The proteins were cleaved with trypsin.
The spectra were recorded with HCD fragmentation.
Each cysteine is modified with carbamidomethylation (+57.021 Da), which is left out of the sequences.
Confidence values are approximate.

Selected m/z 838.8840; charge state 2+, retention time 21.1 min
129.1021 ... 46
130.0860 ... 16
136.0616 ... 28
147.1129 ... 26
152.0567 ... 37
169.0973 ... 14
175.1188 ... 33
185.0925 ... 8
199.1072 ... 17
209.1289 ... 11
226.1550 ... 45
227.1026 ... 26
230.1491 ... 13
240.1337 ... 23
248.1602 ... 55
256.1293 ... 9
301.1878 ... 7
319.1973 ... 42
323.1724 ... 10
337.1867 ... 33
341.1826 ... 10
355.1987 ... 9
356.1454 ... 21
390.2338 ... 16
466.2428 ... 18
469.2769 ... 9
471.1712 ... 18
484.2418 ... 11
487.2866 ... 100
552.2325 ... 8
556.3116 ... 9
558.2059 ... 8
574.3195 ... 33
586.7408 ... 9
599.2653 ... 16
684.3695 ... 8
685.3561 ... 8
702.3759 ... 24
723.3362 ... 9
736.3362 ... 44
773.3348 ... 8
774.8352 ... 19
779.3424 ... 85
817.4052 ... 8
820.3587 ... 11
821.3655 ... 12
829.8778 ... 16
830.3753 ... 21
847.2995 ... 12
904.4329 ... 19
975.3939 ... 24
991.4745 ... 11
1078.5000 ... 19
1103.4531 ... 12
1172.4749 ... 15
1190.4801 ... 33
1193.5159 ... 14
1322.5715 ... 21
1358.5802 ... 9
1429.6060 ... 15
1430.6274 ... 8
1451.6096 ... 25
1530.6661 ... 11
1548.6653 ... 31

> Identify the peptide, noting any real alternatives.
KPEEDSSSN[Deamidated]QSPAATK
Estimated confidence: 99%

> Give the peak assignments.
129.1021 y1-H2O, 130.0860 y1-NH3, 147.1129 y1, 169.0973 internal PA, 185.0925 internal SP, 199.1072 internal PE-CO, 209.1289 b2-NH3, 226.1550 b2, 227.1026 internal PE, 230.1491 y2-H2O, 240.1337 internal PAA, 248.1602 y2, 256.1293 internal SPA, 301.1878 y3-H2O, 319.1973 y3, 337.1867 b3-H2O, 341.1826 internal PAAT, 355.1987 b3, 356.1454 internal PEE, 390.2338 y4, 469.2769 y5-H2O, 471.1712 internal PEED, 484.2418 b4, 487.2866 y5, 552.2325 b10²⁺, 556.3116 y6-H2O, 558.2059 internal PEEDS, 574.3195 y6, 586.7408 b11-H2O²⁺, 599.2653 b5, 684.3695 y7-H2O, 685.3561 y7-NH3, 702.3759 y7, 773.3348 b7, 774.8352 y15²⁺, 817.4052 y8, 829.8778 prec-H2O²⁺, 830.3753 prec-NH3²⁺, 904.4329 y9, 975.3939 b9, 991.4745 y10, 1078.5000 y11, 1103.4531 b10, 1172.4749 b11-H2O, 1190.4801 b11, 1193.5159 y12, 1322.5715 y13, 1358.5802 b13, 1429.6060 b14, 1451.6096 y14, 1530.6661 b15, 1548.6653 y15

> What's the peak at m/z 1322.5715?
Assignment for m/z 1322.5715: y13, i.e. the last 13 residues (EDSSSNQSPAATK), charge 1+.

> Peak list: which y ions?
y1, y2, y3, y4, y5, y6, y7, y8, y9, y10, y11, y12, y13, y14 and y15.